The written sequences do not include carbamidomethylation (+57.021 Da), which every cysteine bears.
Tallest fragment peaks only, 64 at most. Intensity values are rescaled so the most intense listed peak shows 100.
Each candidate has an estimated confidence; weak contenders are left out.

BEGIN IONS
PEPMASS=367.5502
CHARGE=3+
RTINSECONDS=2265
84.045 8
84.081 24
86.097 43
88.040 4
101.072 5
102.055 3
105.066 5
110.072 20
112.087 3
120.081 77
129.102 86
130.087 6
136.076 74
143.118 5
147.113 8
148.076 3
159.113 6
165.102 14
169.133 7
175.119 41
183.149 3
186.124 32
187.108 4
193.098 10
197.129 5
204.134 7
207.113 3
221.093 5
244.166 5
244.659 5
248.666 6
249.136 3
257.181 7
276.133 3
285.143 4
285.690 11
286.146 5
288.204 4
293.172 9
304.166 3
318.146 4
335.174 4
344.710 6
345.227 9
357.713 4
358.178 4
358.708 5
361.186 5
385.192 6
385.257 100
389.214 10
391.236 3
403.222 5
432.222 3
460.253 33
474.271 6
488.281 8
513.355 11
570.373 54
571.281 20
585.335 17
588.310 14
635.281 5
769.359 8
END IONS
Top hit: KHHIPVVDR, probability 99%
Molecular formula: C49H81N17O12; Monoisotopic mass: 1099.6251 Da; Precursor mass error: +3.4 ppm; Explained intensity: 20%; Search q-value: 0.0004; From protein: Ribosome biogenesis protein BMS1 homolog (BMS1, Q14692); Position in protein: 67-75; Observed mass: 1099.629 Da
Peak annotations:
86.10,imm. L/I
175.12,y(1)+
84.08,imm. K-NH3
110.07,imm. H
585.34,y(5)+
389.21,y(3)+
293.17,y(5)++
488.28,y(4)+
403.22,b(3)+
88.04,imm. D
112.09,imm. R-NH3
249.14,b(2)-NH3+

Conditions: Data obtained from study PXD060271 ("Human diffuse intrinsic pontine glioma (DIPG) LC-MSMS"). The sample originates from Homo sapiens. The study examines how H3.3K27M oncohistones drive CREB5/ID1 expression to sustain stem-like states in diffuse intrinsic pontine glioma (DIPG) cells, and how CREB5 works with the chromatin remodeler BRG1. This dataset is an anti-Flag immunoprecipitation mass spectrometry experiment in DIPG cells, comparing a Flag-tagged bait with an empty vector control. Proteins were subjected to digestion with trypsin. Instrument used: Q Exactive HF. Fragmentation used: HCD.